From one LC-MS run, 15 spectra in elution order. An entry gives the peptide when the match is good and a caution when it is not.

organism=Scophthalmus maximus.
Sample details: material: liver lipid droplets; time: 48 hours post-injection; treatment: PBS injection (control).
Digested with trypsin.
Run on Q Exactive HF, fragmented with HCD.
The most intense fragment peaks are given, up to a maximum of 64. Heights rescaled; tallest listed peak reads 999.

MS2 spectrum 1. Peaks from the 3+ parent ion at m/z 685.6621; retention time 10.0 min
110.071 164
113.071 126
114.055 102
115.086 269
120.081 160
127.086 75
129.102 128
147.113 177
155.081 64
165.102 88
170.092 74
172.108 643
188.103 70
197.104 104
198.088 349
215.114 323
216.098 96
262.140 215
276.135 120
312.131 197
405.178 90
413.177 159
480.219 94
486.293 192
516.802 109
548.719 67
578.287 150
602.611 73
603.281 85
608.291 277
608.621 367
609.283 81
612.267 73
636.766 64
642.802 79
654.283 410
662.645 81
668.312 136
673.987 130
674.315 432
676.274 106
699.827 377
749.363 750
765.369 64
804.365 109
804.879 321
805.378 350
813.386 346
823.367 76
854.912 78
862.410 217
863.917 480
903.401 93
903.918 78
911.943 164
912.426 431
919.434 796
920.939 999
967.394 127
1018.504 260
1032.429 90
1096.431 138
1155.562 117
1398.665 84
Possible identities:
1) GR(+0.98)NTQVNEHVGPSSSLEDK - 90%
Matched peaks:
- 147.113: y1+
- 262.140: y2+
- 765.369: y7+
- 862.410: y8+
- 919.434: y9+
- 1018.504: y10+
- 1155.562: y11+
- 578.287: y11++
- 642.802: y12++
- 1398.665: y13+
- 699.827: y13++
- 749.363: y14++
- 813.386: y15++
- 863.917: y16++
- 920.939: y17++
- 215.114: b2+
- 129.102: y1-H2O+
- 804.879: y15-NH3++
- 854.912: y16-H2O++
- 911.943: y17-H2O++
- 912.426: y17-NH3++
- 197.104: b2-H2O+
- 198.088: b2-NH3+
- 312.131: b3-NH3+
- 413.177: b4-NH3+
- 127.086: int(GP-CO)
- 155.081: int(GP)
- 188.103: int(NT-CO)
- 216.098: int(NT)
- 480.219: int(VNEH)
- 110.071: H immonium
- 805.378: y15-NH3++ iso1

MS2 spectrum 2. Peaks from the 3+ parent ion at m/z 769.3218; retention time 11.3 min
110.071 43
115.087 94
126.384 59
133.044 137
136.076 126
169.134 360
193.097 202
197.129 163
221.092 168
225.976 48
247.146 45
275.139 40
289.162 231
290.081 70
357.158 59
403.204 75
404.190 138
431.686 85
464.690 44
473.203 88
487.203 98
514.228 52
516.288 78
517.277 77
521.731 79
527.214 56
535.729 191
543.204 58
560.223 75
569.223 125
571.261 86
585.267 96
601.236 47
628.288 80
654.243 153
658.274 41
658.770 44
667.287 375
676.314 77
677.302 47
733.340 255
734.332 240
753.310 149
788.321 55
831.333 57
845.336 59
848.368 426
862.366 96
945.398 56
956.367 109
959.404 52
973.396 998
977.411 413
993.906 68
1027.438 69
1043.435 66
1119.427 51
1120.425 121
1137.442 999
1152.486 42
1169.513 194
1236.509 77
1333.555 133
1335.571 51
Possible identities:
1) GYVGNHC(+57.02)GQPVC(+57.02)ENGC(+57.02)LN(+0.98)GGR - 75%
2) GYVGNHC(+57.02)GQPVC(+57.02)EN(+0.98)GC(+57.02)LNGGR - 20%
The fragments leave the site open.
Matched peaks (best match):
- 289.162: y3+
- 404.190: y4+
- 517.277: y5+
- 677.302: y6+
- 734.332: y7+
- 848.368: y8+
- 977.411: y9+
- 1137.442: y10+
- 569.223: y10++
- 1236.509: y11+
- 1333.555: y12+
- 667.287: y12++
- 993.906: y18++
- 1043.435: y19++
- 221.092: b2+
- 628.288: b6+
- 788.321: b7+
- 845.336: b8+
- 973.396: b9+
- 487.203: b9++
- 535.729: b10++
- 1169.513: b11+
- 585.267: b11++
- 831.333: y8-NH3+
- 959.404: y9-H2O+
- 1119.427: y10-H2O+
- 1120.425: y10-NH3+
- 560.223: y10-H2O++
- 658.274: y12-H2O++
- 658.770: y12-NH3++
- 956.367: b9-NH3+
- 527.214: b10-NH3++
- 1152.486: b11-NH3+
- 193.097: a2+
- 945.398: a9+
- 169.134: int(PV-CO)
- 197.129: int(PV)
- 290.081: int(C(+57.02)E)
- 357.158: int(PVC(+57.02))
- 110.071: H immonium
- 133.044: C(cam) immonium
- 136.076: Y immonium

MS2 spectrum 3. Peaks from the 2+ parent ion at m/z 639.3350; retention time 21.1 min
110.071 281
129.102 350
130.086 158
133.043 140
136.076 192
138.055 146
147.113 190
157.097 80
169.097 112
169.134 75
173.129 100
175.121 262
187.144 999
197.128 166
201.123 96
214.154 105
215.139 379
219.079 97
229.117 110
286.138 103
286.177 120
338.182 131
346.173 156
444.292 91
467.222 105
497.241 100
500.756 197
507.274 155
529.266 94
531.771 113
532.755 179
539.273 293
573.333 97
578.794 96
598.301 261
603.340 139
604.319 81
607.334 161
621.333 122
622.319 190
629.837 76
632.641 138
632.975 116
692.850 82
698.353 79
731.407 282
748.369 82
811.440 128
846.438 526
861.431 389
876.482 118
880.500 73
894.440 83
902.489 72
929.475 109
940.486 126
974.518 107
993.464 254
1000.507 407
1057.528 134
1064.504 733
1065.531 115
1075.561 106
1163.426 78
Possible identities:
1) SLHELYGM(+15.99)ALK - 70%
Matched peaks:
- 147.113: y1+
- 698.353: y6+
- 811.440: y7+
- 940.486: y8+
- 539.273: y9++
- 201.123: b2+
- 338.182: b3+
- 467.222: b4+
- 129.102: y1-H2O+
- 130.086: y1-NH3+
- 876.482: y8-CH4SO+
- 507.274: y9-CH4SO++
- 173.129: a2+
- 607.334: precursor-CH4SO++
- 110.071: H immonium
- 136.076: Y immonium

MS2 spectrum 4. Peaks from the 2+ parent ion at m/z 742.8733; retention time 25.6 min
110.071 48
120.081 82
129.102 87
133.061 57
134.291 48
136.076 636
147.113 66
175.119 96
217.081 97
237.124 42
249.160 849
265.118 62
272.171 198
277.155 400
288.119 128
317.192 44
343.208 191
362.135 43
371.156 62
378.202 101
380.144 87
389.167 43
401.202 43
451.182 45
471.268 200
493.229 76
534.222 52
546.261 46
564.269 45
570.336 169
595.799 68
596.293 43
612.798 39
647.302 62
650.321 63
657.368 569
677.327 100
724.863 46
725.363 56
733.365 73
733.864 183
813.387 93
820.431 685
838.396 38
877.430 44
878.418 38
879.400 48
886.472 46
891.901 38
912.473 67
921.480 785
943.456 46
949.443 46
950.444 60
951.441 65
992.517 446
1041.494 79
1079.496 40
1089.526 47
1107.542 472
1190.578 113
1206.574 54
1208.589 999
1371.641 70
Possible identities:
1) LYTDATYSVQAPR - 99%
Matched peaks:
- 175.119: y1+
- 272.171: y2+
- 343.208: y3+
- 471.268: y4+
- 570.336: y5+
- 657.368: y6+
- 820.431: y7+
- 921.480: y8+
- 992.517: y9+
- 1107.542: y10+
- 1208.589: y11+
- 277.155: b2+
- 378.202: b3+
- 493.229: b4+
- 564.269: b5+
- 1089.526: y10-H2O+
- 1190.578: y11-H2O+
- 595.799: y11-H2O++
- 677.327: y12-H2O++
- 546.261: b5-H2O+
- 647.302: b6-H2O+
- 249.160: a2+
- 733.864: precursor-H2O++
- 217.081: int(TD)
- 237.124: int(YT-CO)
- 265.118: int(YT)
- 288.119: int(TDA)
- 362.135: int(YTD-H2O)
- 380.144: int(YTD)
- 389.167: int(TDAT)
- 451.182: int(YTDA)
- 136.076: Y immonium

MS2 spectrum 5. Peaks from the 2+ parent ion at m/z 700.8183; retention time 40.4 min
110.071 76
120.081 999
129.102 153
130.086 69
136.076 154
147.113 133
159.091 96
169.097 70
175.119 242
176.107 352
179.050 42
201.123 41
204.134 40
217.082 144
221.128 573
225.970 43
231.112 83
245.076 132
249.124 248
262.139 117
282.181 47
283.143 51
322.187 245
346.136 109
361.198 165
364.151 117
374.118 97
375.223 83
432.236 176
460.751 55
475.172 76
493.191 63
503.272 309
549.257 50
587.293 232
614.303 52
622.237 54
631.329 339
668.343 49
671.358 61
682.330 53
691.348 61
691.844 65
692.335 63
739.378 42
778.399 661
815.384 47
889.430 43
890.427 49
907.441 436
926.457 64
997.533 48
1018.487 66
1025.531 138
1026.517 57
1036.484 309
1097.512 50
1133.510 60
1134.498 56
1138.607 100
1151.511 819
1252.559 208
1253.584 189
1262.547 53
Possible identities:
1) FTDEEFQAAWR at M+1 - 99%
Matched peaks:
- 175.119: y1+
- 361.198: y2+
- 432.236: y3+
- 503.272: y4+
- 631.329: y5+
- 778.399: y6+
- 907.441: y7+
- 1036.484: y8+
- 1151.511: y9+
- 1252.559: y10+
- 249.124: b2+
- 364.151: b3+
- 493.191: b4+
- 622.237: b5+
- 614.303: y5-NH3+
- 889.430: y7-H2O+
- 1133.510: y9-H2O+
- 231.112: b2-H2O+
- 346.136: b3-H2O+
- 221.128: a2+
- 217.082: int(TD)
- 245.076: int(DE)
- 374.118: int(DEE)
- 120.081: F immonium
- 159.091: W immonium
- 890.427: y7-H2O+ iso1

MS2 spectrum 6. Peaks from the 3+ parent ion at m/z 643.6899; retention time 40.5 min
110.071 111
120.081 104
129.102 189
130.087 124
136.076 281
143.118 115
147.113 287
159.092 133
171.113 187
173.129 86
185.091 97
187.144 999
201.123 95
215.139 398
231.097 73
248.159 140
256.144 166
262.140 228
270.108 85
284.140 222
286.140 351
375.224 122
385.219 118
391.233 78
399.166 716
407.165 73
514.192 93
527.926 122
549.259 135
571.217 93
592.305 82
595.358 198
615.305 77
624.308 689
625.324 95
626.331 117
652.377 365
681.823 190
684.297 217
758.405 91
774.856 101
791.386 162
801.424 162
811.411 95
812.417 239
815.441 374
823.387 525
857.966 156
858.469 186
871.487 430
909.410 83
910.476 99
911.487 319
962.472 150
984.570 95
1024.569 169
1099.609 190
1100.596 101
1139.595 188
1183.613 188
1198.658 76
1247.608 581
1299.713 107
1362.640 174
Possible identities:
1) TILSSQTVDIPDK(+57.02)VEVK - 45%
2) TILSSQTVDIPD(+57.02)KVEVK - 25%
The fragments leave the site open.
Matched peaks (best match):
- 147.113: y1+
- 375.224: y3+
- 871.487: y7+
- 984.570: y8+
- 1099.609: y9+
- 1198.658: y10+
- 1299.713: y11+
- 801.424: y14++
- 857.966: y15++
- 215.139: b2+
- 129.102: y1-H2O+
- 130.087: y1-NH3+
- 187.144: a2+
- 858.469: y15++ iso1

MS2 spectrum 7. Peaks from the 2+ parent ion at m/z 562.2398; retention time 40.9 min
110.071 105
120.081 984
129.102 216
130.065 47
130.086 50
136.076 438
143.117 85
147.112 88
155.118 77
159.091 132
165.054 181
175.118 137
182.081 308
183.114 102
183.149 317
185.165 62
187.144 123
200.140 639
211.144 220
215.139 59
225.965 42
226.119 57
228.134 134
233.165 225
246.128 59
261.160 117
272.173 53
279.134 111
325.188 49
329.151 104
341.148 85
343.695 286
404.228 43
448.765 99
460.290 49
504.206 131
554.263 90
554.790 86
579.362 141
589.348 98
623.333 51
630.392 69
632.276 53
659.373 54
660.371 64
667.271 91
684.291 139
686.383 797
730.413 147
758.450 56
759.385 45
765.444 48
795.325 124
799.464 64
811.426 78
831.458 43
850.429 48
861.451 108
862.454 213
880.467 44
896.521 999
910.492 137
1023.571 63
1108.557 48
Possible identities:
1) YPQDYQFY - 65%
Matched peaks:
- 182.081: y1+
- 329.151: y2+
- 504.206: b4+
- 667.271: b5+
- 795.325: b6+
- 120.081: F immonium
- 136.076: Y immonium

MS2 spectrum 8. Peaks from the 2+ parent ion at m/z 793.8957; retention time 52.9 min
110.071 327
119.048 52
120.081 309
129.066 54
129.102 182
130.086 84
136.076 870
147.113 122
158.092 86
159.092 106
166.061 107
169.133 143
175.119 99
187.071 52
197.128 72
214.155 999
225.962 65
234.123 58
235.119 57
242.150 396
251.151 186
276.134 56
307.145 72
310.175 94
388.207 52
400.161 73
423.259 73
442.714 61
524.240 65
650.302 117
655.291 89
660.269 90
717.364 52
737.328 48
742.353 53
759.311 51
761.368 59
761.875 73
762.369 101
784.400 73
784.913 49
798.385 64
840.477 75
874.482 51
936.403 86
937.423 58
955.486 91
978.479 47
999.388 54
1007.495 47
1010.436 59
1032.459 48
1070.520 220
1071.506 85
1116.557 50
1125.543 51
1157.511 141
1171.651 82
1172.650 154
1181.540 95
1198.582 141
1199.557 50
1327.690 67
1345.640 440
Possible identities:
1) (+57.02)-AIFQDDGNFVIYK - 80%
Matched peaks:
- 147.113: y1+
- 310.175: y2+
- 423.259: y3+
- 955.486: y8+
- 1070.520: y9+
- 1198.582: y10+
- 1345.640: y11+
- 129.066: b1+
- 242.150: b2+
- 129.102: y1-H2O+
- 130.086: y1-NH3+
- 1181.540: y10-NH3+
- 214.155: a2+
- 276.134: int(FQ)
- 120.081: F immonium
- 136.076: Y immonium

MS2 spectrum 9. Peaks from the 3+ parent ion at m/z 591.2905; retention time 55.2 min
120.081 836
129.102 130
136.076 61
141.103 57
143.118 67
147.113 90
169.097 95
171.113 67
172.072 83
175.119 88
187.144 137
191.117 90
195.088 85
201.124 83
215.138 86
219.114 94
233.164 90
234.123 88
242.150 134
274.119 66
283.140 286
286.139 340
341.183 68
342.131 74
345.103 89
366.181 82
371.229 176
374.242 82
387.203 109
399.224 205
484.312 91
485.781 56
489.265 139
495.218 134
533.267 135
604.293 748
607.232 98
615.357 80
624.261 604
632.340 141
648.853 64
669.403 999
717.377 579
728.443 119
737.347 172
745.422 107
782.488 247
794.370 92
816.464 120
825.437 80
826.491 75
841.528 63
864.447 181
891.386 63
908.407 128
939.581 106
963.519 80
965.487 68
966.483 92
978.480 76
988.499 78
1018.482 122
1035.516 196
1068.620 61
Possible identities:
1) PANPDEIGNFIDDNLK - 99%
Matched peaks:
- 147.113: y1+
- 374.242: y3+
- 489.265: y4+
- 604.293: y5+
- 717.377: y6+
- 864.447: y7+
- 978.480: y8+
- 1035.516: y9+
- 169.097: b2+
- 283.140: b3+
- 495.218: b5+
- 624.261: b6+
- 737.347: b7+
- 794.370: b8+
- 908.407: b9+
- 129.102: y1-H2O+
- 1018.482: y9-NH3+
- 607.232: b6-NH3+
- 891.386: b9-NH3+
- 141.103: a2+
- 143.118: int(IG-CO)
- 171.113: int(IG)
- 172.072: int(GN)
- 342.131: int(PDE)
- 345.103: int(DDN)
- 120.081: F immonium

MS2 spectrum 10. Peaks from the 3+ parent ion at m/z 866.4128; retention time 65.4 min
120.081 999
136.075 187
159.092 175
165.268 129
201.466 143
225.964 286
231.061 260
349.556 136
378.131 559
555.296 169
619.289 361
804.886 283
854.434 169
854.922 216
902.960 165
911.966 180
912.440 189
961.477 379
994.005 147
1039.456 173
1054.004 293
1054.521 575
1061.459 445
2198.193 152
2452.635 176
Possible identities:
1) DDFLGQVDVPLSHLPTEDPAM(+15.99)ER - 85%
Matched peaks:
- 619.289: y5+
- 1061.459: y9+
- 804.886: y14++
- 854.434: y15++
- 961.477: y17++
- 1054.004: y19++
- 231.061: b2+
- 378.131: b3+
- 120.081: F immonium

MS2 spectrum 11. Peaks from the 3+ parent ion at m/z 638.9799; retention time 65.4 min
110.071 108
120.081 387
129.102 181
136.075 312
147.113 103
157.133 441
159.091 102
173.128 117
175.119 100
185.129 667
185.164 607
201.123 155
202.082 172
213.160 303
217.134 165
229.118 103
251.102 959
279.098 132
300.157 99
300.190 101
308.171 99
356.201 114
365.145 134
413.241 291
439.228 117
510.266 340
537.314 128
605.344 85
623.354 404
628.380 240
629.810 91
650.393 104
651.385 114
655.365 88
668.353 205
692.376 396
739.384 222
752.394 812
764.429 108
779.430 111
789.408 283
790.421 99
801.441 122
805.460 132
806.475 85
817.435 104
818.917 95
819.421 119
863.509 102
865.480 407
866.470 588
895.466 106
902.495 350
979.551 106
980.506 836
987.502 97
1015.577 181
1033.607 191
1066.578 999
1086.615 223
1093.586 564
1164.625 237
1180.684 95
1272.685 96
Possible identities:
1) DYSNYWAIINDLK(+57.02)DK - 30%
2) DYSNYWAIINDLKD(+57.02)K - 20%
3) DYSNYWAIIND(+57.02)LKDK - 20%
The fragments leave the site open.
Matched peaks (best match):
- 147.113: y1+
- 789.408: y6+
- 902.495: y7+
- 1015.577: y8+
- 1086.615: y9+
- 1272.685: y10+
- 818.917: y13++
- 279.098: b2+
- 129.102: y1-H2O+
- 251.102: a2+
- 136.075: Y immonium
- 159.091: W immonium
- 819.421: y13++ iso1

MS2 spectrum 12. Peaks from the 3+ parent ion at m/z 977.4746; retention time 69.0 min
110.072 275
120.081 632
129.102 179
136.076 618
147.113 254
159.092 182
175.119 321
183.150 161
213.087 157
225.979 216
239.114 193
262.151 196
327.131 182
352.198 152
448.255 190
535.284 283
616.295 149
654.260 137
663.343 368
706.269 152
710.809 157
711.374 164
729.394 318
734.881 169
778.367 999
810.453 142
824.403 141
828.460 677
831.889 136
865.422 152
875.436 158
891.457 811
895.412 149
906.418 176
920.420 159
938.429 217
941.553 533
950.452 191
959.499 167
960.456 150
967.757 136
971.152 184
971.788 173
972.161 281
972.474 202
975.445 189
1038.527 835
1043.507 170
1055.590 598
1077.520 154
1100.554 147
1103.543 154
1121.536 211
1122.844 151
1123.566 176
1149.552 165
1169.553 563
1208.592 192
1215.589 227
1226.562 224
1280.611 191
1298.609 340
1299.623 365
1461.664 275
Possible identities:
1) THLYTLVLNPDNSYEMFIDQSSVSR at M+1 - 99%
Matched peaks:
- 175.119: y1+
- 262.151: y2+
- 448.255: y4+
- 535.284: y5+
- 663.343: y6+
- 778.367: y7+
- 891.457: y8+
- 1038.527: y9+
- 1169.553: y10+
- 1298.609: y11+
- 1461.664: y12+
- 831.889: y14++
- 239.114: b2+
- 352.198: b3+
- 729.394: b6+
- 828.460: b7+
- 941.553: b8+
- 1055.590: b9+
- 734.881: b13++
- 1280.611: y11-H2O+
- 711.374: b6-H2O+
- 810.453: b7-H2O+
- 971.152: precursor-H2O+++
- 213.087: int(PD)
- 327.131: int(NPD)
- 706.269: int(PDNSYE)
- 110.072: H immonium
- 120.081: F immonium
- 136.076: Y immonium
- 1299.623: y11+ iso1

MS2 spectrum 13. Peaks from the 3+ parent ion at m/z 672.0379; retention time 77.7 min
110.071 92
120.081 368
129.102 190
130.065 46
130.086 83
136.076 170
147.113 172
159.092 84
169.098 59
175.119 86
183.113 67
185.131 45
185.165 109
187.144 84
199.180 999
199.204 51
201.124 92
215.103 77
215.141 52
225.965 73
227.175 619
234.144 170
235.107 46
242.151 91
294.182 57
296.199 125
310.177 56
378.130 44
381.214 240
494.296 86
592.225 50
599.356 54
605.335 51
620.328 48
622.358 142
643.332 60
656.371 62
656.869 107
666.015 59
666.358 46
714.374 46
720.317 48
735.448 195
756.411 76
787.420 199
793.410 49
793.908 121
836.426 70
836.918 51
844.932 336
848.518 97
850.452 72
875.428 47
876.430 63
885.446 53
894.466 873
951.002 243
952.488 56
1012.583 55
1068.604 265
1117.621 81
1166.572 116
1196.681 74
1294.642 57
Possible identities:
1) ILVDFDDKGYLLQIFSK - 99%
Matched peaks:
- 147.113: y1+
- 234.144: y2+
- 381.214: y3+
- 494.296: y4+
- 622.358: y5+
- 735.448: y6+
- 848.518: y7+
- 1068.604: y9+
- 656.371: y11++
- 787.420: y13++
- 844.932: y14++
- 894.466: y15++
- 951.002: y16++
- 227.175: b2+
- 1166.572: b10+
- 129.102: y1-H2O+
- 130.086: y1-NH3+
- 605.335: y5-NH3+
- 836.426: y14-NH3++
- 885.446: y15-H2O++
- 199.180: a2+
- 666.358: precursor-NH3+++
- 215.103: int(VD)
- 235.107: int(FS)
- 242.151: int(LQ)
- 378.130: int(DFD)
- 120.081: F immonium
- 136.076: Y immonium

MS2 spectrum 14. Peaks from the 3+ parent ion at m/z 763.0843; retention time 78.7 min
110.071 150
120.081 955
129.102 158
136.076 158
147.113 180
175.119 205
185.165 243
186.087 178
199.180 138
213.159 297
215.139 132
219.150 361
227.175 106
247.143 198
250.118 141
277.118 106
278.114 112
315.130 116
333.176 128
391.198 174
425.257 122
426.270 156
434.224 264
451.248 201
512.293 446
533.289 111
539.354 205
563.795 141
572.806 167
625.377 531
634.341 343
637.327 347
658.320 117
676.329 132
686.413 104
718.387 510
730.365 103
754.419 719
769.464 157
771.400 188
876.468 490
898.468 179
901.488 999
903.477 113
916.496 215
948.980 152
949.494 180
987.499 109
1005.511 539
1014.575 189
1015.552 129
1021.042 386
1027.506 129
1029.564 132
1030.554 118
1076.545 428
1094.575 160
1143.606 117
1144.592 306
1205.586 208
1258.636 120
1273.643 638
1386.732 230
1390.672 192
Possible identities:
1) VFMDRPSLLDVLFEISHIR - 75%
Matched peaks:
- 175.119: y1+
- 425.257: y3+
- 512.293: y4+
- 625.377: y5+
- 754.419: y6+
- 901.488: y7+
- 451.248: y7++
- 1014.575: y8+
- 1021.042: y17++
- 1094.575: y18++
- 247.143: b2+
- 1273.643: b11+
- 637.327: b11++
- 1386.732: b12+
- 219.150: a2+
- 185.165: int(VL-CO)
- 199.180: int(LL-CO)
- 213.159: int(VL)
- 227.175: int(LL)
- 277.118: int(FE)
- 110.071: H immonium
- 120.081: F immonium

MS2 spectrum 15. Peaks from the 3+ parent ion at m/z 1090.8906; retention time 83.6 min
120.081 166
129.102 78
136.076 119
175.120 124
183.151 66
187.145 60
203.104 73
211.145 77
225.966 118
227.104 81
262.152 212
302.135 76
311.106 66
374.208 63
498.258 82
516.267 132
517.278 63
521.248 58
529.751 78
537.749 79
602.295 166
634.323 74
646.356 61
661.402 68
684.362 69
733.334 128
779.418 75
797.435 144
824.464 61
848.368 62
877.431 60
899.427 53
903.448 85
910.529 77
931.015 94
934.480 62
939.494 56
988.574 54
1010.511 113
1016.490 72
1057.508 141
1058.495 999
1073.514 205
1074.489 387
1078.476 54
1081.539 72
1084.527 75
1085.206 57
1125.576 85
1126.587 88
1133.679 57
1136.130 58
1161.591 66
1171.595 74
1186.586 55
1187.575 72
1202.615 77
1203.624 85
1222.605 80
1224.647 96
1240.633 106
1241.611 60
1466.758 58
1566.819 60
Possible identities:
1) TITEAPALLNSEPEPIYM(+15.99)LIPLDMPGAN(+0.98)SR - 80%
Matched peaks:
- 175.120: y1+
- 262.152: y2+
- 602.295: y6+
- 733.334: y7+
- 848.368: y8+
- 1058.495: y10+
- 529.751: y10++
- 1171.595: y11+
- 516.267: b5+
- 684.362: b7+
- 797.435: b8+
- 910.529: b9+
- 1240.633: b12+
- 1466.758: b14+
- 634.323: y12-NH3++
- 498.258: b5-H2O+
- 779.418: b8-H2O+
- 187.145: a2+
- 1085.206: precursor-NH3+++
- 183.151: int(PI-CO)
- 211.145: int(PI)
- 227.104: int(EP)
- 302.135: int(TEA)
- 311.106: int(YM(+15.99))
- 374.208: int(PIY)
- 521.248: int(PIYM(+15.99))
- 136.076: Y immonium